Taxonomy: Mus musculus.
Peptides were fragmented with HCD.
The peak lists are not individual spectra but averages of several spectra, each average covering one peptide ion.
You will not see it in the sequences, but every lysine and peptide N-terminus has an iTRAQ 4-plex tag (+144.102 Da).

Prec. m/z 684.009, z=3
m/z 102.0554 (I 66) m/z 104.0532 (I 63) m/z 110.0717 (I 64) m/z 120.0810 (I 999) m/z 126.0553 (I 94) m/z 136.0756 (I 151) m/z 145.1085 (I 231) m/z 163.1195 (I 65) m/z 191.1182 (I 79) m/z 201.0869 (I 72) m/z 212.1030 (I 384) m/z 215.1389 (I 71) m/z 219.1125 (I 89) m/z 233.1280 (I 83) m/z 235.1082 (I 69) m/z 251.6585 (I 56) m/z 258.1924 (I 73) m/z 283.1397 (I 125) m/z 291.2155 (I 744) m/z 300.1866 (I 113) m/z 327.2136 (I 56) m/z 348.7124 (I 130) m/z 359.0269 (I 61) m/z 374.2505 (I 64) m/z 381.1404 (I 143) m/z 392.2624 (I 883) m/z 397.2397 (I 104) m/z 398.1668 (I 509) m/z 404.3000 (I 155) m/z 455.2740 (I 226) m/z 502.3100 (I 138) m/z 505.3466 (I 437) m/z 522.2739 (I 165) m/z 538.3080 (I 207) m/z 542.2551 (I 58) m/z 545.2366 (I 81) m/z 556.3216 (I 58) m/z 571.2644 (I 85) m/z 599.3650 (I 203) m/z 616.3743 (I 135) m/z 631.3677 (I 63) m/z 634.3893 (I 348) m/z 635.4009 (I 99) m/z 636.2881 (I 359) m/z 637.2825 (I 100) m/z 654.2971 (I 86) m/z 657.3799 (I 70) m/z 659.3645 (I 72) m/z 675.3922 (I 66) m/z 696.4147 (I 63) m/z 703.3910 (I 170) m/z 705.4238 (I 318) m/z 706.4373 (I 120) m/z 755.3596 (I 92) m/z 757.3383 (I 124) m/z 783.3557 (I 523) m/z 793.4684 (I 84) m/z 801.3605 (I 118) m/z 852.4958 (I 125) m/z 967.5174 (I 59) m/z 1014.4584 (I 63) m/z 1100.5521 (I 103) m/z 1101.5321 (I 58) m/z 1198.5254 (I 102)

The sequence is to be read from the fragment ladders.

A neutral mass of 2049.005 Da follows from the precursor at m/z 684.009 with charge 3+.

y series | from C-terminus | start H2O + H+ (19.018):
y1 291.2155: +272.1977 = K(+144.10)
y2 392.2624: +101.0469 = T
y3 505.3466: +113.0842 = L/I
y4 634.3893: +129.0427 = E
y5 705.4238: +71.0345 = A
y6 852.4958: +147.0720 = F
y7 967.5174: +115.0216 = D
Interval from the last y ion to the full peptide (MH+): 1082.50 = an unread stretch

Beginning at a proton (1.007), read the b ions from the N-terminus:
b1 258.1924: +257.1851 = L/I with the terminal +144.10
b(n) 654.2971: +396.1047 = an unread stretch
b(n) 801.3605: +147.0634 = F
b(n) 1198.5254: +397.1649 = an unread stretch

Given the precursor mass, the b ion at 801.3605 and the y ion at 967.5174 break bonds that are 282.14 apart: an unread stretch

So far the sequence reads L[396.1047 Da]F[282.14 Da]DFAELTK, with masses in place of the unread parts. I and L are not distinguished.

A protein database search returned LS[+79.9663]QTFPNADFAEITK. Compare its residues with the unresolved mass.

S[+79.9663]QT accounts for the 396.1047 gap (calc. 396.105).
PNA accounts for the 282.14 gap (calc. 282.133).
Whole peptide: calculated 2049.006 Da, measured 2049.005.

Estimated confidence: high
Matched peaks: imm(E) at 102.06, imm(F) at 120.08, cleaved tag at 145.11, int(FA-CO) at 191.12, int(AE) at 201.09, int(PN) at 212.10, int(IT) at 215.14, int(FA) at 219.11, b1 at 258.19, int(PNA) at 283.14, y1 at 291.22, b2-H3PO4 at 327.21, y2-H2O at 374.25, y2 at 392.26, int(PNAD) at 398.17, b3-H3PO4 at 455.27, y3 at 505.35, int(PNADF) at 545.24, b4-H3PO4 at 556.32, y4-H2O at 616.37, y4 at 634.39, y4 isotope at 635.40, b4-H2O at 636.29, b4-H2O isotope at 637.28, b4 at 654.30, b5-H3PO4 at 703.39, y5 at 705.42, y5 isotope at 706.44, b5-H2O at 783.36, b5 at 801.36, y6 at 852.50, y7 at 967.52, b9-H3PO4 at 1100.55, b9 at 1198.53